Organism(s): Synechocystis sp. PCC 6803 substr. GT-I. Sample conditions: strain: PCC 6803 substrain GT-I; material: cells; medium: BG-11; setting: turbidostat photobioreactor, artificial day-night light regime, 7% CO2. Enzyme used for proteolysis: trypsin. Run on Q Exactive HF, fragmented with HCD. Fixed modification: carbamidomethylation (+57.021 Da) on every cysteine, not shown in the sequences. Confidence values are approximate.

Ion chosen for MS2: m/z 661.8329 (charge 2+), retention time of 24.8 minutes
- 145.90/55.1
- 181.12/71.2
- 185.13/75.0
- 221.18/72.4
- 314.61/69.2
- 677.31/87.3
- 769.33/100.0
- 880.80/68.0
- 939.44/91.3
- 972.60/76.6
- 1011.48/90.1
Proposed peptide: LAQAAVEQSYDK [90%]
Modified residues: none
Chemical formula: C57H91N15O21
Calculated mass: 1321.6514 Da
Precursor mass error: -0.1 ppm
Intensity explained: 31%
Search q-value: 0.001
Peak identities:
b2	185.13
y6	769.33
y8	939.44